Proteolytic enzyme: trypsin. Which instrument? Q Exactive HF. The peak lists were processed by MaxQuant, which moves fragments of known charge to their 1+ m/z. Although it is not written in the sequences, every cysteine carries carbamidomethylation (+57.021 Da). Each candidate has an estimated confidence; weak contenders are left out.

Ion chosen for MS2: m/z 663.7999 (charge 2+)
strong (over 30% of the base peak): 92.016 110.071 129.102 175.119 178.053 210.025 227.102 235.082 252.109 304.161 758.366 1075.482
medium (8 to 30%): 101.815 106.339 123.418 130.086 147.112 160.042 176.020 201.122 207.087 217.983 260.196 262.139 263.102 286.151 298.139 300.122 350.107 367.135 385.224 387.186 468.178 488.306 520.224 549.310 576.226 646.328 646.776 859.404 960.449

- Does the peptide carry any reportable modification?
  No reportable modification.

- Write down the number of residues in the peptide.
  It has 11 residues.

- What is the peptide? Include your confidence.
  NHDTTPLEDER (almost certain, 99%)

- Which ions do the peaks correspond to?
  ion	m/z
immonium H	110.071
y1	175.119
b2-NH3	235.082
b2	252.109
y2-H2O	286.151
y2	304.161
b3-NH3	350.107
b3	367.135
b4	468.178
y6	758.366
y7	859.404
y8	960.449
y9	1075.482

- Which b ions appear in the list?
  b2, b3 and b4.